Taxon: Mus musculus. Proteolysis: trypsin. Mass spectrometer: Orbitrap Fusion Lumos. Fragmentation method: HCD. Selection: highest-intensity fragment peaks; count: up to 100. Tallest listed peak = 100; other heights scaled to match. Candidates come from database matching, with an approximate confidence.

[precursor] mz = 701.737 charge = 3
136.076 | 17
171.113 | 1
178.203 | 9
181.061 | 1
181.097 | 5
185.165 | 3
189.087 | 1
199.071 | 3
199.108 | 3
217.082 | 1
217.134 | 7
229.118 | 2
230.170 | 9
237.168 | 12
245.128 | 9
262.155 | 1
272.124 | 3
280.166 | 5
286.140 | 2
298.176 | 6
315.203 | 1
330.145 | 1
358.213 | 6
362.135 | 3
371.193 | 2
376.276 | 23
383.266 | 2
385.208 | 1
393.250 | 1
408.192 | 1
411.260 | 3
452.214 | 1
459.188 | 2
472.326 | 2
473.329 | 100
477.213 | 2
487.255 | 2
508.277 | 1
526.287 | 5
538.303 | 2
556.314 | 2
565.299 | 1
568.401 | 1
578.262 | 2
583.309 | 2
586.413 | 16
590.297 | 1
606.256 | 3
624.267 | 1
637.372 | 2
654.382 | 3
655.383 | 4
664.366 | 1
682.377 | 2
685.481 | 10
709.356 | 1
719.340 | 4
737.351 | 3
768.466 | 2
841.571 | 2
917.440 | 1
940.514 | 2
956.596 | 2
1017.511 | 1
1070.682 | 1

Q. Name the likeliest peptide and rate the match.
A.
- ESYPFLPTVIDGVVLPK(+229.16) (0.99)

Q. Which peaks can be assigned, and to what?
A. y2 at 473.329 | y1 at 376.276 | imm(Y) at 136.076 | y3 at 586.413 | y2²⁺ at 237.168 | y4 at 685.481 | int. PF at 245.128 | tag ion at 230.170 | int. PF-CO at 217.134 | int. PFL at 358.213 | int. PTV at 298.176 | int. PTV-H2O at 280.166 | int. PTVID at 526.287 | int. PT-H2O at 181.097 | b6-H2O at 719.340 | int. PFLPTV at 655.383 | int. LPTV at 411.260 | int. PT at 199.108 | b5-H2O at 606.256 | b2-H2O at 199.071 | b3-H2O at 362.135 | int. DGV at 272.124 | b6 at 737.351 | int. PTVIDG at 583.309 | b4-H2O at 459.188 | int. ID at 229.118 | int. IDG at 286.140 | y6 at 841.571 | y7 at 956.596 | int. DGVV at 371.193 | int. PFLPT at 556.314 | int. VIDG at 385.208 | int. YPF at 408.192 | y3-H2O at 568.401 | a6 at 709.356 | b2 at 217.082 | int. PT-CO at 171.113 | a2 at 189.087 | b5 at 624.267 | b8-H2O at 917.440

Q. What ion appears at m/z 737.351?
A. Ion: b6. m/z: 737.351. Corresponds to the first 6 residues (ESYPFL), charge 1+.

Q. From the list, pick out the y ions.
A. y1, y2, y3, y4, y6 and y7.